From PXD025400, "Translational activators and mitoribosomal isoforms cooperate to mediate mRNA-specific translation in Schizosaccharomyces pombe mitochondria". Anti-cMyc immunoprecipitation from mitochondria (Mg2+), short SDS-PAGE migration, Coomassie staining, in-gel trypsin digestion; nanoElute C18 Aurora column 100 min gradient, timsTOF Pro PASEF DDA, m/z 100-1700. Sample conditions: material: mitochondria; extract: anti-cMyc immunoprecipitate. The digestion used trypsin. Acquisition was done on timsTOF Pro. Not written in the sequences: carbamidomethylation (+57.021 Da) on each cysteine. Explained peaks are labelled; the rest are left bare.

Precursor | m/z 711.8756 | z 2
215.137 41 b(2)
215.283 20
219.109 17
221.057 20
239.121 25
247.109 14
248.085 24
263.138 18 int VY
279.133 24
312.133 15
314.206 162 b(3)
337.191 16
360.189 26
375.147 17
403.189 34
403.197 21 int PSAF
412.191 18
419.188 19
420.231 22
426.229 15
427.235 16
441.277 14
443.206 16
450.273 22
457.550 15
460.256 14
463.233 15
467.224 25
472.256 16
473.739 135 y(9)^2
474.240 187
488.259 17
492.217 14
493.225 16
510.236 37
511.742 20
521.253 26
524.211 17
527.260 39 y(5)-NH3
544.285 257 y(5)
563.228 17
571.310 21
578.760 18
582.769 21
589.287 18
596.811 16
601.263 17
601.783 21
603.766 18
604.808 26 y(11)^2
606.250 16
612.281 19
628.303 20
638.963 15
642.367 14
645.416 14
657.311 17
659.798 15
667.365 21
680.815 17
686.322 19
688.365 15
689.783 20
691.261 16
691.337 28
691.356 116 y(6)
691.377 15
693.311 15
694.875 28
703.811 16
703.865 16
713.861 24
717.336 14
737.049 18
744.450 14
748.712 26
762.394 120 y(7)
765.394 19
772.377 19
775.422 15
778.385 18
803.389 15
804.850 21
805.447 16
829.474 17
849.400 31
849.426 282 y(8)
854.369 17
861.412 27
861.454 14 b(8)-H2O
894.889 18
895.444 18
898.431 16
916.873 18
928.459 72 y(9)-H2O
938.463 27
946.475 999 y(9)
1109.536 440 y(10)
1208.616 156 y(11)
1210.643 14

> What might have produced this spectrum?
TLVYPSAFPQGSR
Posterior probability: 99%

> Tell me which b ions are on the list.
b2 and b3.

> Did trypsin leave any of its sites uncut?
Missed cleavages: none.

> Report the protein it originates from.
Protein bem46 (bem46, P54069), residues 37 to 49.

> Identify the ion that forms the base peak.
Ion: y(9). m/z: 946.475. Corresponds to the last 9 residues (PSAFPQGSR), charge 1+.